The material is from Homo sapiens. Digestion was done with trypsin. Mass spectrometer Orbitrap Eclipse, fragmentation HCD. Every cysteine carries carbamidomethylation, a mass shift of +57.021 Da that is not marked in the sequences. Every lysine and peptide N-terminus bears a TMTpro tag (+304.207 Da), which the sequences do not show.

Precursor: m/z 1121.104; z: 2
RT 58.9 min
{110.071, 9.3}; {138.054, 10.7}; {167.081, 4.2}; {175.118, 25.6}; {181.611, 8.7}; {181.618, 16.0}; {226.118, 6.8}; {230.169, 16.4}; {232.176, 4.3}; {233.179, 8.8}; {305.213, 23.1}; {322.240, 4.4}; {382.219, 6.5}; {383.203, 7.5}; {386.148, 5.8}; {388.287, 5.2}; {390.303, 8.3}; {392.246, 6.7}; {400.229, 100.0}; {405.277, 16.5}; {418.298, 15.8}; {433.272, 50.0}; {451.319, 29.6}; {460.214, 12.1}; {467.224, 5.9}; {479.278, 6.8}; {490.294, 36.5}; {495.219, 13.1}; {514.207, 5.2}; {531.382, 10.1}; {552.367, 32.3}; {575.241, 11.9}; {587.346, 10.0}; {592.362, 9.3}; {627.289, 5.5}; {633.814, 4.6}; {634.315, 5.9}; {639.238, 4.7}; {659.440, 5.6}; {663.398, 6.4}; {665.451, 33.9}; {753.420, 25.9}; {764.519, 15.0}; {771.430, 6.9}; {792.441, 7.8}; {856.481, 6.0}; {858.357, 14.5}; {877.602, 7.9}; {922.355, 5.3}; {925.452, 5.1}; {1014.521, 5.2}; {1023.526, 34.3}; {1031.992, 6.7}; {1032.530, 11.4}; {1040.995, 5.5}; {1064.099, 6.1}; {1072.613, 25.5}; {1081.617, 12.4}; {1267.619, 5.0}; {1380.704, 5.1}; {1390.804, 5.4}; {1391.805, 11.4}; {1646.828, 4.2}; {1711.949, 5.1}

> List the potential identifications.
QGPPS[Phospho]PCQQLVLTK - 0.99

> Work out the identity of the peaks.
305.21 -> tag ion, 386.15 -> PCQ internal, 405.28 -> a1, 433.27 -> b1, 451.32 -> y1, 490.29 -> b2, 514.21 -> PCQQ internal, 552.37 -> y2, 587.35 -> b3, 627.29 -> PCQQL internal, 665.45 -> y3, 753.42 -> b5-H3PO4, 764.52 -> y4, 877.60 -> y5, 1390.80 -> y9

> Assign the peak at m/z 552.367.
At m/z 552.367 the ion is y2, which denotes the last 2 residues (TK), charge 1+.

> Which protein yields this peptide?
Rho GTPase-activating protein 39 (ARHGAP39, Q9C0H5), residues 362 to 375.